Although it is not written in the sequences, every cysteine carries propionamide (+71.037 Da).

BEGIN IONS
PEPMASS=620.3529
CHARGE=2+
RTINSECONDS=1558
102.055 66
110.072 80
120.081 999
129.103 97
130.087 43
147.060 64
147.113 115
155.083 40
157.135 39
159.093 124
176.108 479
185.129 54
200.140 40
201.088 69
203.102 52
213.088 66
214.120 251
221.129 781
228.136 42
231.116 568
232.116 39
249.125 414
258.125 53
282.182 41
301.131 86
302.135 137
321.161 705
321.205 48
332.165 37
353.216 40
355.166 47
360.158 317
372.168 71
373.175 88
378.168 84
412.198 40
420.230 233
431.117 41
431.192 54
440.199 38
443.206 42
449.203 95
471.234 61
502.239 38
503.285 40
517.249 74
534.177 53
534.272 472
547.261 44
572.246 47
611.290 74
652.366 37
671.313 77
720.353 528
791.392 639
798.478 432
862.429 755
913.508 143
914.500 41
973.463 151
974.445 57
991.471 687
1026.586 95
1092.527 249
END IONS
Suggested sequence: VNLDPVVEQVK
Est. probability: 90%
Next best: none close
Formula: C55H94N14O18 | Precursor error: +3.4 ppm | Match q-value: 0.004 | Observed mass: 1238.691 Da | Order not fixed by the main ion series: V1-N2, P5-V7, E8-V10
Peak identities:
102.055,imm(E)
129.103,y1-H2O
130.087,y1-NH3
147.113,y1
214.120,b2
503.285,y4
798.478,y7
913.508,y8
1026.586,y9
Looks chimeric with: FTEAAWNVCK/2 at m/z 620.30, with b2 249.125, y2 321.161, b3 378.168, y3 420.230, b4 449.203, y4 534.272, y5 720.353, y6 791.392, y7 862.429, y8 991.471, y9 1092.527

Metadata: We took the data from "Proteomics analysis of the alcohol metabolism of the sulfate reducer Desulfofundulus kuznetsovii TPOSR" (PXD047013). Species of origin: Desulfofundulus sp. TPOSR. Sample conditions: strain: TPOSR (DSM 110707); genome: GCF_011393055.1; material: cells; treatment: lactate (20 mM) as electron donor; time: mid-exponential phase. Digestion enzyme: trypsin. Mass spectrometer: Orbitrap Exploris 480. Fragmentation method: HCD.